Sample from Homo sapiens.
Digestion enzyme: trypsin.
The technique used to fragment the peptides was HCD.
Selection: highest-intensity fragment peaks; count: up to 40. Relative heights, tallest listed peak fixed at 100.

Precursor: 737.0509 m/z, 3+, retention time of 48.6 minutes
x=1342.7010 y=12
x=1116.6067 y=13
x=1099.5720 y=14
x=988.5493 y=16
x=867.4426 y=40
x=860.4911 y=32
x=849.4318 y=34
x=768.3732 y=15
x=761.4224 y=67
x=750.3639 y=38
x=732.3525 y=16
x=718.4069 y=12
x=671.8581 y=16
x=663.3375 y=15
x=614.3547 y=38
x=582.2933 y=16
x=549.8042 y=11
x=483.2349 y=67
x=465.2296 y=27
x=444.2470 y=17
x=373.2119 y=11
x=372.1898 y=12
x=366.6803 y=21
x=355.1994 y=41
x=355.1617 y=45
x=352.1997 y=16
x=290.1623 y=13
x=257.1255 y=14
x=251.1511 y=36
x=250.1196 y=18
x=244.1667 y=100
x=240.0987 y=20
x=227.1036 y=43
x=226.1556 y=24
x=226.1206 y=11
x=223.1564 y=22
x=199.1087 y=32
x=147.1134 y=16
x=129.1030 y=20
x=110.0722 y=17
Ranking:
1. HITMPTSVPQ(+0.98)QQVFGLAEPK: 95%
Modifications: deamidation on Q10
Explained intensity: 81%
Cleavages seen: 13 of 19
Marked peaks:
| m/z | ion |
|---|---|
| 147.1134 | y1 +K |
| 244.1667 | y2 +P |
| 373.2119 | y3 +E |
| 444.2470 | y4 +A |
| 614.3547 | y6 +GL |
| 761.4224 | y7 +F |
| 860.4911 | y8 +V |
| 988.5493 | y9 +Q |
| 1116.6067 | y10 +Q |
| 1342.7010 | y12 +PQ(+0.98) |
| 671.8581 | y12 2+ |
| 251.1511 | b2 +HI |
| 352.1997 | b3 +T |
| 768.3732 | b7 |
| 867.4426 | b8 +V |
| 129.1030 | y1-H2O |
| 226.1556 | y2-H2O |
| 355.1994 | y3-H2O |
| 549.8042 | y10-H2O 2+ |
| 465.2296 | b4-H2O |
| 663.3375 | b6-H2O |
| 750.3639 | b7-H2O |
| 849.4318 | b8-H2O |
| 223.1564 | a2 |
| 199.1087 | internal PT |
| 227.1036 | internal PQ(+0.98) |
| 257.1255 | internal QQ |
| 355.1617 | internal PQ(+0.98)Q |
| 582.2933 | internal PQ(+0.98)QQV |
| 110.0722 | H immonium |